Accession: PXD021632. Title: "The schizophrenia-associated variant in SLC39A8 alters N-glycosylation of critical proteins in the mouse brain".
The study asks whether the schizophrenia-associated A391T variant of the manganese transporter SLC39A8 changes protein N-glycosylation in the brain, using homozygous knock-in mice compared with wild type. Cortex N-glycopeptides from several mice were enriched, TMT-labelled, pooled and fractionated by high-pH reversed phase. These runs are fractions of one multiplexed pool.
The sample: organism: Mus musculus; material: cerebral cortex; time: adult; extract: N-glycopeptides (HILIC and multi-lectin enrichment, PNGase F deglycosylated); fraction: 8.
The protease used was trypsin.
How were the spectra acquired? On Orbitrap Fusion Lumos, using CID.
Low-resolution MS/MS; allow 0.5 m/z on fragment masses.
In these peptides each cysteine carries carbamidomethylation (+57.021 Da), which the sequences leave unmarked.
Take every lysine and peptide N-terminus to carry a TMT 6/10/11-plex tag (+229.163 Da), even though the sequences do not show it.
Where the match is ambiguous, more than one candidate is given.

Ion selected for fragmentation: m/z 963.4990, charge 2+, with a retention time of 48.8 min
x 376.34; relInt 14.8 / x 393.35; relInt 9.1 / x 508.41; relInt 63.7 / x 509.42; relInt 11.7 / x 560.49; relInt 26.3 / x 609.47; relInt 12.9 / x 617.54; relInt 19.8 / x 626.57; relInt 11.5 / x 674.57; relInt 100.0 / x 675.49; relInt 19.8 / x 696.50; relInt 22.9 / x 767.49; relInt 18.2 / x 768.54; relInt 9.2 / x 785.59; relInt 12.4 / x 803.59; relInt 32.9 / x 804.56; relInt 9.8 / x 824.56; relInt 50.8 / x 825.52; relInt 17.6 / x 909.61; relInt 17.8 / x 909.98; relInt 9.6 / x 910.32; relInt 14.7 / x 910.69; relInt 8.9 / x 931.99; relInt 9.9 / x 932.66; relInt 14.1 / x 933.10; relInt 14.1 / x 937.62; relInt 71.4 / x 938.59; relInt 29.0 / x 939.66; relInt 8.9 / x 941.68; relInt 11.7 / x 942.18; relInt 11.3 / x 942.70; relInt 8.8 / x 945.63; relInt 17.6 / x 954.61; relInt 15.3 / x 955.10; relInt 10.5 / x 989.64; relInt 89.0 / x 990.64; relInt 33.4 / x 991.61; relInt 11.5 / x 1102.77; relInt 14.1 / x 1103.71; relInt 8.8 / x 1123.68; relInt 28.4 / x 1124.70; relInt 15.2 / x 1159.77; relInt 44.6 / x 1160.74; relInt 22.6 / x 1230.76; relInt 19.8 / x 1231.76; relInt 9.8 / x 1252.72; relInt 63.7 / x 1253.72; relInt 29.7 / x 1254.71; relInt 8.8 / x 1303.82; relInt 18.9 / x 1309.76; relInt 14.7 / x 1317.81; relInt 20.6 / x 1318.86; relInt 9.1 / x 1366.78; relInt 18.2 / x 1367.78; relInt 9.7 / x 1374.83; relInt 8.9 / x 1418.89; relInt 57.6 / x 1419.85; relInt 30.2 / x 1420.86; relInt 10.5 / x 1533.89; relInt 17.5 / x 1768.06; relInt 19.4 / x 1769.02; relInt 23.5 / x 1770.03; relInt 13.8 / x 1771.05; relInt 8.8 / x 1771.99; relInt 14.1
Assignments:
376.34  y(1)
560.49  y(3)
617.54  y(4)
674.57  y(5)
803.59  y(6)
989.64  y(7)
1102.77  y(8)
1159.77  y(9)
1230.76  y(10)
1317.81  y(11)
1418.89  y(12)
1533.89  y(13)
393.35  b(1)
508.41  b(2)
609.47  b(3)
696.50  b(4)
767.49  b(5)
824.56  b(6)
937.62  b(7)
1123.68  b(8)
1252.72  b(9)
1309.76  b(10)
1366.78  b(11)
785.59  y(6)-H2O
909.61  a(7)
954.61  parent-H2O^2+
509.42  b(2) isotope
675.49  y(5) isotope
768.54  b(5) isotope
804.56  y(6) isotope
825.52  b(6) isotope
938.59  b(7) isotope
990.64  y(7) isotope
1103.71  y(8) isotope
1124.70  b(8) isotope
1160.74  y(9) isotope
1231.76  y(10) isotope
1253.72  b(9) isotope
1318.86  y(11) isotope
1367.78  b(11) isotope
1419.85  y(12) isotope
Peptide matches:
- YN(+0.98)TSAGIWEGGPSK, probability 99%
Modified residues: deamidation on N2 | Molecular formula: C81[13C]8H134N18[15N]2O27 | Calculated mass: 1924.9936 Da | Precursor mass error: -5.3 ppm | Cleavages seen: 12 of 13 | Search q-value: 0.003 | Observed mass: 1924.983 Da | Residues the ladder does not order: P12-S13